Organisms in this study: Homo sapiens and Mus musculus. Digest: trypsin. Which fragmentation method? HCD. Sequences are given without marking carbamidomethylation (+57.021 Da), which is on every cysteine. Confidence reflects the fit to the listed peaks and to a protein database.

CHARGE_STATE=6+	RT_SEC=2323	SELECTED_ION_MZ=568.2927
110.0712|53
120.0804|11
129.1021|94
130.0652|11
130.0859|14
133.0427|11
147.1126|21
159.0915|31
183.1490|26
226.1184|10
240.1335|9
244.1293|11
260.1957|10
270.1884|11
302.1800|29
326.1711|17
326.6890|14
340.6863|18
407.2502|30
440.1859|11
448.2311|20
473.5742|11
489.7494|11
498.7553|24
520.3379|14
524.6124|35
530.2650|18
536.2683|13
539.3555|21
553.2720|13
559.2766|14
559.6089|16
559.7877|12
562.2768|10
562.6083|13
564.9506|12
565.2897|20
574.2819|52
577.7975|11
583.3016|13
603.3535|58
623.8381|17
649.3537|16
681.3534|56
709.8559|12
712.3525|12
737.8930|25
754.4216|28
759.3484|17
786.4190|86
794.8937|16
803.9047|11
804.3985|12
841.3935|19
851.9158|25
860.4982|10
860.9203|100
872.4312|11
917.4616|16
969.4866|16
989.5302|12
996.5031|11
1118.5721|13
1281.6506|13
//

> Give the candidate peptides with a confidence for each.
{"LRHLCTNTWVHSTNIPIDKEEEKPVM[Oxidation]LK": "high"}

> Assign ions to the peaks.
H immonium 110.0712, y1-H2O 129.1021, y1-NH3 130.0859, C(cam) immonium 133.0427, y1 147.1126, W immonium 159.0915, internal-DK 244.1293, y2 260.1957, b2 270.1884, y5++ 302.1800, internal-PID 326.1711, b5++ 340.6863, b3 407.2502, internal-HSTN 440.1859, b7++ 448.2311, b11+++ 473.5742, b8-H2O++ 489.7494, b8++ 498.7553, b4 520.3379, y13+++ 524.6124, b13+++ 536.2683, y5-CH4SO 539.3555, y9++ 559.7877, precursor-H2O^6 565.2897, b14+++ 574.2819, y5 603.3535, y10++ 623.8381, y11-CH4SO++ 649.3537, y11++ 681.3534, b11++ 709.8559, internal-PIDKEE 712.3525, y12++ 737.8930, y13-CH4SO++ 754.4216, y13++ 786.4190, b13-H2O++ 794.8937, b13++ 803.9047, b14-H2O++ 851.9158, b14++ 860.9203, b15++ 917.4616, y8 989.5302, b8 996.5031, y9 1118.5721, b10 1281.6506

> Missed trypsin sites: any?
No cut occurred after R2 and K19, so the count is 2.